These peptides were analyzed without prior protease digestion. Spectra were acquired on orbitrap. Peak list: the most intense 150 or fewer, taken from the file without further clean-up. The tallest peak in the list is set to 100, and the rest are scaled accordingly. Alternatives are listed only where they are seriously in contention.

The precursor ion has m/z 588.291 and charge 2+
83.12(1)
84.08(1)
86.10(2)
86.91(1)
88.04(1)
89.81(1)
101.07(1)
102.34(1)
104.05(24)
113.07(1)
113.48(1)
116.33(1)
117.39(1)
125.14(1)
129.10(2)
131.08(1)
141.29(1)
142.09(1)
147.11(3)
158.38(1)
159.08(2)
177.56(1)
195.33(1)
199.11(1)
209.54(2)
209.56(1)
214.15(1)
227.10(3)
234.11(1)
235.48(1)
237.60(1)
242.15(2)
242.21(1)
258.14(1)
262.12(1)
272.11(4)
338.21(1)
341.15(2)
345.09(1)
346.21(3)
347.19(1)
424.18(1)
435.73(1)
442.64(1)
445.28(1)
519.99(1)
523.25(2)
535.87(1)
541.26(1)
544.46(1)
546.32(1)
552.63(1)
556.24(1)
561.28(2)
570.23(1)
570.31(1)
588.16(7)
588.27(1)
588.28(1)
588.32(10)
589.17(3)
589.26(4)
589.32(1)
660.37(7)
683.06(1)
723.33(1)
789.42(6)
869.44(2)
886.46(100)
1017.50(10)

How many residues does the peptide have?
11 residues in total.

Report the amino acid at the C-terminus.
Lysine [K].

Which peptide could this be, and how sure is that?
ASMPENTVAQK
Confidence in the match: secure, 99%

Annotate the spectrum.
imm K-NH3	84.08
imm Q	101.07
imm M	104.05
y1-H2O	129.10
a2	131.08
y1	147.11
b2	159.08
int. PE-CO	199.11
int. PE	227.10
y2-NH3	258.14
a3	262.12
b3-H2O	272.11
int. PEN	341.15
y3	346.21
y4	445.28
int. PENTV	541.26
y5	546.32
y6	660.37
y7	789.42
y8-NH3	869.44
y8	886.46
y9	1017.50

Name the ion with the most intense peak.
m/z 886.46 = y8; the last 8 residues (PENTVAQK), charge 1+.

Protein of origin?
Myosin-10 (MYH10, P35580), residues 370 to 380.

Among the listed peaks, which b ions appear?
b2.